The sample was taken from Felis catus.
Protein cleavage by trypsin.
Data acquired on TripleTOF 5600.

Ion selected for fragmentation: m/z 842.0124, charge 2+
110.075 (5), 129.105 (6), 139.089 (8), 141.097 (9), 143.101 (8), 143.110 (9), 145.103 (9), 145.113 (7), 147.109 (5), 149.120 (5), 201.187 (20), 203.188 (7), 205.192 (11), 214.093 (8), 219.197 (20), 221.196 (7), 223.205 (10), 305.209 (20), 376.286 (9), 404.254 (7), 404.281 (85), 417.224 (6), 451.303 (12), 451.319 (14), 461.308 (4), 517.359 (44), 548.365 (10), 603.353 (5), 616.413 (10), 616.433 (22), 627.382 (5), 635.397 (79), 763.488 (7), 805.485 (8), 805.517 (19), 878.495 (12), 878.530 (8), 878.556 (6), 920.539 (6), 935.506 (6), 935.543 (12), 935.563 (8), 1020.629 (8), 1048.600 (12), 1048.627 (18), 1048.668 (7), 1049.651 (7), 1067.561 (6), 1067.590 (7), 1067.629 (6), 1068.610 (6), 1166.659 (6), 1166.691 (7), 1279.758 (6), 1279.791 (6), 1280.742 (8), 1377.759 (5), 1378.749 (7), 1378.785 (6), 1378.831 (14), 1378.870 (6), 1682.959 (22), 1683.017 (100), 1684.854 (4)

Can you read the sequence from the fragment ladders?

The neutral mass of the precursor (m/z 842.0124, 2+) is 1682.010 Da.

y series read C-terminus first; origin at water plus a proton (19.018):
y1 451.319: +432.301 = K(+304.21)
y3 635.397: +184.078 = a gap that fits P + S (order open)
y5 805.517: +170.120 = a gap that fits A + V, or G + L/I (order open)
y6 920.539: +115.022 = D
y7 1067.590: +147.051 = F
y8 1166.659: +99.069 = V
y9 1279.758: +113.099 = L/I
Whole peptide (MH+) minus the last y ion: 403.26 = V with the terminal +304.21

The b ions, taken from the N-terminus, build up from a proton (1.007):
b1 404.281: +403.274 = V with the terminal +304.21
b2 517.359: +113.078 = L/I
b3 616.433: +99.074 = V
b4 763.488: +147.055 = F
b5 878.530: +115.042 = D
b6 935.543: +57.013 = G
b7 1048.627: +113.084 = L/I
Spacing between the final b ion and MH+ minus water: 616.38 = an unresolved gap

Result: [+304.2054]-VLVFDGL(184.078 Da)K[+304.2054], incomplete where a mass is shown. L stands for leucine or isoleucine, which have the same mass.

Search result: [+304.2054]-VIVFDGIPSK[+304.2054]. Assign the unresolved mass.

184.078: PS, 184.085 by calculation
Whole peptide: calculated 1682.023 Da, measured 1682.010.

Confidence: 0.99
Peak annotations: y1 +K[+304.2054] (451.319) | y3 +PS (635.397) | y5 +GI (805.517) | y6 +D (920.539) | y7 +F (1067.590) | y8 +V (1166.659) | y9 +I (1279.758) | b1 +[+304.2054]-V (404.281) | b2 +I (517.359) | b3 +V (616.433) | b4 +F (763.488) | b5 +D (878.530) | b6 +G (935.543) | b7 +I (1048.627) | a1 (376.286) | a7 (1020.629) | precursor (1683.017) | tag ion (305.209)